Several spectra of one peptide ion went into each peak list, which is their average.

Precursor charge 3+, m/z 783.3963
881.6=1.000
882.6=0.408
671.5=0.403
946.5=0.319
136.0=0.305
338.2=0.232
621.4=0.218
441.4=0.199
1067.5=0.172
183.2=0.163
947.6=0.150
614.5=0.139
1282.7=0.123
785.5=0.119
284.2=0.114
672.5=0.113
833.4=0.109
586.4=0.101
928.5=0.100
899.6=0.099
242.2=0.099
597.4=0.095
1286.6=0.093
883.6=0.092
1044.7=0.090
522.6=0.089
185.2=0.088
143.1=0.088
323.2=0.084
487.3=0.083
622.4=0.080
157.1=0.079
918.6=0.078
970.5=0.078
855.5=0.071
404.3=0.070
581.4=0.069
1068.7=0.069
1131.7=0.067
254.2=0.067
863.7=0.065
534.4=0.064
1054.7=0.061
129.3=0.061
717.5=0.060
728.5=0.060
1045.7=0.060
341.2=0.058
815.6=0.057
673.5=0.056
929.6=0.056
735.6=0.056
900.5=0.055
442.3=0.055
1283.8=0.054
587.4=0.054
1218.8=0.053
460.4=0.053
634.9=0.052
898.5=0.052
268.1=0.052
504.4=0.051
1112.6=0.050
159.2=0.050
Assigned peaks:
mz,ion
404.3,y4
614.5,y6 +PI
671.5,y7 +G
881.6,y9 +PL
441.4,y9++
1044.7,y10 +Y
1131.7,y11 +S
1218.8,y12 +S
487.3,b3 +WYH
586.4,b4 +V
833.4,b6 +SC(+57.02)
946.5,b7 +L
522.6,b8++ +P
129.3,y1-H2O
242.2,y2-H2O
597.4,y6-NH3
863.7,y9-H2O
928.5,b7-H2O
1112.6,b9-H2O
1286.6,b11-H2O
918.6,a7
136.0,imm Y
672.5,y7 isotope
882.6,y9 isotope
929.6,b7-H2O isotope
947.6,b7 isotope
1045.7,y10 isotope
Putative peptide: WYHVSC(+57.02)LPSSSYPLGPIGSIK
Est. probability: 99%
Modified residues: carbamidomethylation on C6; Calculated monoisotopic mass: 2347.1671 Da; Bond coverage: 12 of 20; Residues the ladder does not order: W1-H3, S5-C6, P13-L14, P16-I17, G18-K21

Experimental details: organism=Zea mays. The method of fragmentation was HCD. Low-resolution MS/MS; allow 0.5 m/z on fragment masses.